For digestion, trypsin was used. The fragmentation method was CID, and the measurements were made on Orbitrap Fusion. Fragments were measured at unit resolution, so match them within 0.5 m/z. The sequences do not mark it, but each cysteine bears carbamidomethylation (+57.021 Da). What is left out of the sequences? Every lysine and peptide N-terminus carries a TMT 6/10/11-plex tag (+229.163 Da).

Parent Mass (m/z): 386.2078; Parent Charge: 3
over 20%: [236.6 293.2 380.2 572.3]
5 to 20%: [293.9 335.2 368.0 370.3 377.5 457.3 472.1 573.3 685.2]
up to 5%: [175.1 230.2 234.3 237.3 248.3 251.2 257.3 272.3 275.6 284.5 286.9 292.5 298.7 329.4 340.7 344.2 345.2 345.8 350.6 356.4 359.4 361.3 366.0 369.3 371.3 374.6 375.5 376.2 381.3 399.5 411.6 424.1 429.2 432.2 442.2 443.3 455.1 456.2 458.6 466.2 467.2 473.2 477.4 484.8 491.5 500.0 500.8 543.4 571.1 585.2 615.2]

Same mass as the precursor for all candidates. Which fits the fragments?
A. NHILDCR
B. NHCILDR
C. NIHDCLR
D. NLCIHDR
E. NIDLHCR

Choice E, NIDLHCR. Compare the matched b and y ions: 5 for A, 4 for B, 5 for C, 5 for D and 13 for E.

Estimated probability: 99%
Matched peaks: y1 (175.1) | y2 (335.2) | y3 (472.1) | y3²⁺ (236.6) | y4²⁺ (293.2) | b1 (344.2) | b2 (457.3) | b3 (572.3) | precursor-H2O³⁺ (380.2) | y3 iso1 (473.2) | b3 iso1 (573.3)